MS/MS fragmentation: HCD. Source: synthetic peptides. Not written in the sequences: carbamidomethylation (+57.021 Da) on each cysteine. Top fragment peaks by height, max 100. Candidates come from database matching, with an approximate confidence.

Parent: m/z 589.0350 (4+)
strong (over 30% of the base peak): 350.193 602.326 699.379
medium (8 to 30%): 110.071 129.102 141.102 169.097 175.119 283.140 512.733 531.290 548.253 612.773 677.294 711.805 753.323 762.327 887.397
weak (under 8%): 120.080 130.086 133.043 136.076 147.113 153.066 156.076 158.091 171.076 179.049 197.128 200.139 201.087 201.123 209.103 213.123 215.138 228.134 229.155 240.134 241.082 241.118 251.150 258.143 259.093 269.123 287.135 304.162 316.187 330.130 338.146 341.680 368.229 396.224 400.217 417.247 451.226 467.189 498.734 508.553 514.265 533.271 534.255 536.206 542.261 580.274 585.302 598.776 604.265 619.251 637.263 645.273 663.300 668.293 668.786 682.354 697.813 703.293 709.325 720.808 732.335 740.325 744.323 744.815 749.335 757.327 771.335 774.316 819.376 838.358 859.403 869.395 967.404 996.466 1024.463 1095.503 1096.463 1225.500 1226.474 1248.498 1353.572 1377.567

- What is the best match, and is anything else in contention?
  KEEEEEIHAEESTIPANLER
Est. probability: 99%
Could also be: none in contention

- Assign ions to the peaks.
  110.071 -> imm(H); 141.102 -> internal-PA-CO; 158.091 -> y1-NH3; 169.097 -> internal-PA; 175.119 -> y1; 197.128 -> internal-TI-H2O; 200.139 -> internal-NL-CO; 201.087 -> internal-AE; 209.103 -> internal-HA; 215.138 -> internal-TI; 228.134 -> internal-NL; 240.134 -> b2-H2O; 241.082 -> internal-EE-H2O; 241.118 -> b2-NH3; 251.150 -> internal-IH; 258.143 -> b2; 259.093 -> internal-EE; 283.140 -> internal-PAN; 287.135 -> y2-NH3; 304.162 -> y2; 330.130 -> internal-AEE; 338.146 -> internal-HAE; 341.680 -> y6-NH3++; 350.193 -> y6++; 396.224 -> internal-IPAN; 400.217 -> y3-NH3; 417.247 -> y3; 467.189 -> internal-HAEE; 512.733 -> b8++; 514.265 -> y4-NH3; 531.290 -> y4; 548.253 -> b9++; 585.302 -> y5-NH3; 602.326 -> y5; 604.265 -> b10-NH3++; 612.773 -> b10++; 645.273 -> b5; 668.293 -> b11-H2O++; 668.786 -> b11-NH3++; 677.294 -> b11++; 682.354 -> y6-NH3; 699.379 -> y6; 711.805 -> b12-H2O++; 720.808 -> b12++; 762.327 -> b13-H2O++; 771.335 -> b13++; 774.316 -> b6; 859.403 -> a7; 869.395 -> b7-H2O; 887.397 -> b7; 996.466 -> a8; 1024.463 -> b8; 1095.503 -> b9; 1353.572 -> b11